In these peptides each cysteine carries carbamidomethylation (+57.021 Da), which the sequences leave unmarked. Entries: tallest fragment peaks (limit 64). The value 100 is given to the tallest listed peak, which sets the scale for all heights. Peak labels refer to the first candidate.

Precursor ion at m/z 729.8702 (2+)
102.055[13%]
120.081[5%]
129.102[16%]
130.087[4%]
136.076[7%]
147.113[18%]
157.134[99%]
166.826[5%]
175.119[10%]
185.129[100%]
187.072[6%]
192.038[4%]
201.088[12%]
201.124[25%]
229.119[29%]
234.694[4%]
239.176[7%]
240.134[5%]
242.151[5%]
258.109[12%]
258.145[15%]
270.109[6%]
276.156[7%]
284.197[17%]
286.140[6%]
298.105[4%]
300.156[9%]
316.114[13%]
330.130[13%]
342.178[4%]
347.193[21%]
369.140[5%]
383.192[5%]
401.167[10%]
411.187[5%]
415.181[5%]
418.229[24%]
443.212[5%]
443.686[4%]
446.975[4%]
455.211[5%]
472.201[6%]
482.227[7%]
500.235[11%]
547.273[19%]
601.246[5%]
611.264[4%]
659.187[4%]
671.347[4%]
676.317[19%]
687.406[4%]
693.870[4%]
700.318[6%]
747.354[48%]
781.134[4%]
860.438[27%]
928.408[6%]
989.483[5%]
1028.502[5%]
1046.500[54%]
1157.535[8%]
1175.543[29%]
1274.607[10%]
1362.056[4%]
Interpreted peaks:
mz,ion
147.113,y1 +K
276.156,y2 +E
347.193,y3 +A
418.229,y4 +A
547.273,y5 +E
676.317,y6 +E
747.354,y7 +A
860.438,y8 +I
989.483,y9 +E
1046.500,y10 +G
1175.543,y11 +E
1274.607,y12 +V
185.129,b2 +AL
284.197,b3 +V
129.102,y1-H2O
130.087,y1-NH3
258.145,y2-H2O
1157.535,y11-H2O
157.134,a2
187.072,internal EG
201.088,internal AE
201.124,internal VE-CO
229.119,internal VE
286.140,internal VEG
298.105,internal EGE-H2O
300.156,internal GEI
316.114,internal EGE
330.130,internal AEE
401.167,internal AEEA
415.181,internal VEGE
443.212,internal EIAE
102.055,E immonium
Likeliest peptide: ALVEGEIAEEAAEK
Confidence: very high, 99%
Modified residues: none; Theoretical neutral mass: 1457.7250 Da; Precursor mass error: +0.6 ppm; Backbone bonds with an ion: 12 of 13; Taxon: Homo sapiens; Residues whose order the peaks leave open: A1-L2

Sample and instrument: The sample under study is from Homo sapiens. Recorded for this sample: clinical group: histologically normal; time: adult; material: adrenal gland; extract: basic reversed-phase peptide fractionation; method: basic reversed-phase fractionation, LTQ Orbitrap Velos; fraction: 28. Fragmented by HCD.